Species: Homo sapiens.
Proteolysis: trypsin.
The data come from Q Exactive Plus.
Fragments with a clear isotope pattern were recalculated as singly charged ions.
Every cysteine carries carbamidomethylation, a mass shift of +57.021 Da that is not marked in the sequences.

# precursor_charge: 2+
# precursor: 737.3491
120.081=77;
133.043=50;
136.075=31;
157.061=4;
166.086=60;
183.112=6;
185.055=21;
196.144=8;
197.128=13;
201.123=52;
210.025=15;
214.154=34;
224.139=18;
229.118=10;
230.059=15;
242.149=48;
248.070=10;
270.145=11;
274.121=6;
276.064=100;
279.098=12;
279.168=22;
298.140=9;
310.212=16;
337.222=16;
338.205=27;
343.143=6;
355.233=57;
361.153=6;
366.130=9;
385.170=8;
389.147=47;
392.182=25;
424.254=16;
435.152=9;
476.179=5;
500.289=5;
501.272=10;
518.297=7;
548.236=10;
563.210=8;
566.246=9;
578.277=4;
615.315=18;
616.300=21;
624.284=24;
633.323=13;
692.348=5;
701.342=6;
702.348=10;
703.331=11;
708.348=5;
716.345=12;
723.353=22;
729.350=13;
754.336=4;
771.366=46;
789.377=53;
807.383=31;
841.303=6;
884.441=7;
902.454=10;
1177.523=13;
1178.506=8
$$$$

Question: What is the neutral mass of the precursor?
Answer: It is 1472.684 Da, since (m/z − 1.00728) × 2 gives that value.

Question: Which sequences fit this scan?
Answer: QLIYDSSLCDLF (confidence 0.99)

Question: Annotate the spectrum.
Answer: 166.086 -> y1; 279.168 -> y2; 754.336 -> y6; 242.149 -> b2; 355.233 -> b3; 518.297 -> b4; 633.323 -> b5; 807.383 -> b7; 224.139 -> b2-18; 337.222 -> b3-18; 338.205 -> b3-17; 500.289 -> b4-18; 501.272 -> b4-17; 615.315 -> b5-18; 616.300 -> b5-17; 702.348 -> b6-18; 703.331 -> b6-17; 789.377 -> b7-18; 902.454 -> b8-18; 1177.523 -> b10-18; 1178.506 -> b10-17; 214.154 -> a2; 183.112 -> internal-SL-18; 201.123 -> internal-SL; 229.118 -> internal-DL; 248.070 -> internal-CD-28; 274.121 -> internal-LC; 276.064 -> internal-CD; 279.098 -> internal-YD; 343.143 -> internal-SLC-18; 361.153 -> internal-SLC; 366.130 -> internal-YDS; 389.147 -> internal-LCD; 392.182 -> internal-IYD; 476.179 -> internal-SLCD; 120.081 -> immonium F; 133.043 -> immonium C(cam); 136.075 -> immonium Y

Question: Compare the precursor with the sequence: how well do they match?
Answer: A theoretical m/z of 737.3501 puts the error at -1.4 ppm.

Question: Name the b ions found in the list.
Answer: b2, b3, b4, b5 and b7.

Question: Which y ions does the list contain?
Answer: y1, y2 and y6.

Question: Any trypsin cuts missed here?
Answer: No missed sites.